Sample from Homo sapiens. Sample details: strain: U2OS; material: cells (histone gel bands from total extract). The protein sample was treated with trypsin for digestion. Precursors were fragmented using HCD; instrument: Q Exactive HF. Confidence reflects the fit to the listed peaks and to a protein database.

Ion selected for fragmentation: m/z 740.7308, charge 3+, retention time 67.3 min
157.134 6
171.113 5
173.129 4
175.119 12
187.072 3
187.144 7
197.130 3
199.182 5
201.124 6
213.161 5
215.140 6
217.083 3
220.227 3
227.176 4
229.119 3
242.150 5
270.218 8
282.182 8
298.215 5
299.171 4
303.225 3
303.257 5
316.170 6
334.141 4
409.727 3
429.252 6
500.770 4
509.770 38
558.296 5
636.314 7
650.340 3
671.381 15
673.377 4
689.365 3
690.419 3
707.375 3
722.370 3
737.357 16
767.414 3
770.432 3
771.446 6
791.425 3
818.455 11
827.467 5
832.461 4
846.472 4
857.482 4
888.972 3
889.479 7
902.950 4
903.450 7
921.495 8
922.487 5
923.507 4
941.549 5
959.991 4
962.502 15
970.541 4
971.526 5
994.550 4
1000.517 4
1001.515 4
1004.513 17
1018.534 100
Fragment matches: {"y1 +R": 175.119, "y5": 636.314, "y6 +T": 737.357, "y8 +PK[+56.0262]": 1018.534, "y8^2": 509.770, "b2 +MK[+56.0262]": 316.170, "b3 +I": 429.252, "b4 +E": 558.296, "b5 +L": 671.381, "b6 +F": 818.455, "b6^2": 409.727, "b7 +A": 889.479, "b8 +D": 1004.513, "y8-H2O": 1000.517, "y8-NH3": 1001.515, "y8-H2O^2": 500.770, "internal-AD": 187.072, "internal-VP": 197.130, "internal-K[+56.0262]I-CO": 270.218, "internal-PK[+56.0262]": 282.182, "internal-K[+56.0262]I": 298.215, "internal-FAD": 334.141}
Putative peptide: MK[+56.0262]IELFADVVPK[+56.0262]TAENFR
Conf.: 85%
Modified residues: propionylation on K2 and propionylation on K12; Calculated monoisotopic mass: 2219.1660 Da; Error: +2.0 ppm; Matched intensity: 60%; Cleavages seen: 11 of 17; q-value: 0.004; From protein: Peptidyl-prolyl cis-trans isomerase H (PPIH, O43447); Protein's organism: Homo sapiens; Measured neutral mass: 2219.171 Da; Order not fixed by the main ion series: M1-K2, P11-K12, A14-F17